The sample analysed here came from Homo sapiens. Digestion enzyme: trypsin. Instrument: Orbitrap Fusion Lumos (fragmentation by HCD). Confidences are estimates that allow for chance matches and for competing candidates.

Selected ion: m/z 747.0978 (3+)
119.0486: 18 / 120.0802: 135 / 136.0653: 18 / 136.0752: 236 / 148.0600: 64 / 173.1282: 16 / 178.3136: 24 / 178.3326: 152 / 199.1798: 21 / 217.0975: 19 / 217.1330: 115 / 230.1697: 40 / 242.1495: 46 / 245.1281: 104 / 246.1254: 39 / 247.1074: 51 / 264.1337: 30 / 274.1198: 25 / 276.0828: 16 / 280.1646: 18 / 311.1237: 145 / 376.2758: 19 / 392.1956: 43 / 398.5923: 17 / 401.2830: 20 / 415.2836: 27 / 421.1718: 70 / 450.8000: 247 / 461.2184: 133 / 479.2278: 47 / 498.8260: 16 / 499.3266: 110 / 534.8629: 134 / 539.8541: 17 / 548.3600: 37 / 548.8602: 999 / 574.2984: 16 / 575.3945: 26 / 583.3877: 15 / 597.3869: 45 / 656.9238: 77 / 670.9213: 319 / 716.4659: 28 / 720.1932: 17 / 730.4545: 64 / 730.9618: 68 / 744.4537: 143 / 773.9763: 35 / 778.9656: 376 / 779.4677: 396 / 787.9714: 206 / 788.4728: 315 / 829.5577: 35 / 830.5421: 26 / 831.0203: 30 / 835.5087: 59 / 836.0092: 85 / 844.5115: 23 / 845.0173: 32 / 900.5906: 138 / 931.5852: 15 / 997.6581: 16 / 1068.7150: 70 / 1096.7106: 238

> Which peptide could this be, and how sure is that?
(tmt)-EK(tmt)LAPVPFFSLLQYE
Confidence in the match: secure
Next best: none found

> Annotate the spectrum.
b6^2+ (548.8602) | b10-NH3^2+ (779.4677) | b10-H2O^2+ (778.9656) | b8^2+ (670.9213) | b10^2+ M+1 (788.4728) | b4^2+ (450.8000) | b6 (1096.7106) | Y immonium (136.0752) | b10^2+ (787.9714) | y2 (311.1237) | b9^2+ (744.4537) | b4 (900.5906) | F immonium (120.0802) | PF-CO internal (217.1330) | b5^2+ (499.3266) | PF internal (245.1281) | b11-NH3^2+ (836.0092) | y3-H2O (421.1718) | a6 (1068.7150) | y1 (148.0600) | b11-H2O^2+ (835.5087) | PFFS internal (479.2278) | LQ internal (242.1495) | b7^2+ (597.3869) | PFF internal (392.1956) | whole tag (230.1697) | b3 (829.5577) | b11^2+ M+1 (845.0173) | b2 (716.4659) | b3^2+ (415.2836) | b11^2+ (844.5115) | b6-H2O^2+ (539.8541)